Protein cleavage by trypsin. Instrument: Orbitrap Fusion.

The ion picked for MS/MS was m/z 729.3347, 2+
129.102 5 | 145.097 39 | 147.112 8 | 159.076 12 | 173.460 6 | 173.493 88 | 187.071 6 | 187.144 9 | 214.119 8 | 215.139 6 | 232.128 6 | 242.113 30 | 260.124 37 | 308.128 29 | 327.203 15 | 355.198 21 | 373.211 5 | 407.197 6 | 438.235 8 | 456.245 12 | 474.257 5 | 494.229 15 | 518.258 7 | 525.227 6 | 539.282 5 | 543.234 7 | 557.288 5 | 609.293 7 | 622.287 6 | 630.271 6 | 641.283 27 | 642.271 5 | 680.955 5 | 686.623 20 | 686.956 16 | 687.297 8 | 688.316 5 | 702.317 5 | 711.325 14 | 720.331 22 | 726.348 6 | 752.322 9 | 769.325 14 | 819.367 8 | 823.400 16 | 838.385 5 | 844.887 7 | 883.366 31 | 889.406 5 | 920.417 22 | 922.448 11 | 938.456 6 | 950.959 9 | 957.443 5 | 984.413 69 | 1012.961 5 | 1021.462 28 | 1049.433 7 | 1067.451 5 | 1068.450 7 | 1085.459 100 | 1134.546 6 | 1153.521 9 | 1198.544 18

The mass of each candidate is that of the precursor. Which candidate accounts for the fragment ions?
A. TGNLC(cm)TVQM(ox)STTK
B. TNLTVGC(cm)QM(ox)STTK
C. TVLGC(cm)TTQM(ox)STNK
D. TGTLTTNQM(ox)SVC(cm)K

D, sequence TGTLTTNQM(ox)SVC(cm)K. Match counts for b and y ions: 3 for A, 2 for B, 1 for C and 14 for D.

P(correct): 98%
Fragment annotation: y1-H2O 129.10, y1 147.11, b2 159.08, int. TL-CO 187.14, int. TL 215.14, a3 232.13, b3-H2O 242.11, b3 260.12, y2 308.13, b4-H2O 355.20, b4 373.21, y3 407.20, b5-H2O 456.25, b5 474.26, y4 494.23, y9^2 543.23, b6-H2O 557.29, precursor-H2O^2 720.33, y6 769.33, y7-CH4SO 819.37, y7 883.37, y8-CH4SO 920.42, y8 984.41, y9-CH4SO 1021.46, y9-H2O 1067.45, y9-H2O M+1 1068.45, y9 1085.46, y10-CH4SO 1134.55, y10 1198.54